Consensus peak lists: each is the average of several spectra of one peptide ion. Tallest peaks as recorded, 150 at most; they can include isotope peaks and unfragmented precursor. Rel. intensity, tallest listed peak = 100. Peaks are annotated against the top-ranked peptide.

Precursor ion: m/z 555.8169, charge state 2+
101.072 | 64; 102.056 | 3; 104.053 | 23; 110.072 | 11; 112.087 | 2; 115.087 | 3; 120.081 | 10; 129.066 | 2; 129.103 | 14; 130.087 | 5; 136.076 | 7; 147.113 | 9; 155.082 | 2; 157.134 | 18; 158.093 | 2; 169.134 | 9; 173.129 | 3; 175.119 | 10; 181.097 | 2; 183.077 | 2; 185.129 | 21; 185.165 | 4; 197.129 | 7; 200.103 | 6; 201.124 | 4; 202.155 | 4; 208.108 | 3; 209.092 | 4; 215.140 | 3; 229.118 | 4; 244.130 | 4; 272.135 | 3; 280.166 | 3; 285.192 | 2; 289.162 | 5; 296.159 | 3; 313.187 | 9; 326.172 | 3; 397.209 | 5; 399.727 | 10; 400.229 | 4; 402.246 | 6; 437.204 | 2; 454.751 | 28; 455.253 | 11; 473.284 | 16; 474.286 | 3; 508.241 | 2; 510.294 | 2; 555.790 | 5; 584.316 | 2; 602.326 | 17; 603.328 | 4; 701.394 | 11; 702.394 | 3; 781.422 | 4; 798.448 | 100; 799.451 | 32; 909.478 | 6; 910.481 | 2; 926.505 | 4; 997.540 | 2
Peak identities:
| m/z | ion |
|---|---|
| 175.119 | y1 |
| 289.162 | y2 |
| 402.246 | y3 |
| 473.284 | y4 |
| 602.326 | y5 |
| 701.394 | y6 |
| 798.448 | y7 |
| 399.727 | y7++ |
| 926.505 | y8 |
| 997.540 | y9 |
| 185.129 | b2 |
| 313.187 | b3 |
| 158.093 | y1-NH3 |
| 272.135 | y2-NH3 |
| 584.316 | y5-H2O |
| 781.422 | y7-NH3 |
| 909.478 | y8-NH3 |
| 454.751 | y8-H2O++ |
| 296.159 | b3-NH3 |
| 157.134 | a2 |
| 285.192 | a3 |
| 169.134 | int. PV-CO |
| 197.129 | int. PV |
| 200.103 | int. AQ |
| 201.124 | int. VE-CO |
| 229.118 | int. VE |
| 326.172 | int. PVE |
| 397.209 | int. PVEA |
| 510.294 | int. PVEAI |
| 101.072 | Imm-Q |
| 102.056 | Imm-E |
| 112.087 | Imm-R-NH3 |
| 400.229 | y7++ iso1 |
| 455.253 | y8-H2O++ iso1 |
| 474.286 | y4 iso1 |
| 603.328 | y5 iso1 |
| 702.394 | y6 iso1 |
| 799.451 | y7 iso1 |
| 910.481 | y8-NH3 iso1 |
First choice: LAQPVEAINR (99%)
Monoisotopic mass: 1109.6193 Da; Intensity explained: 78%; Bonds covered: 9 of 9; Protein match: Phosphomannomutase (manB, P24175); Protein's organism: Escherichia coli; Residues the ladder does not order: none

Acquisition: The specimen is from Escherichia coli. Fragmentation used: HCD.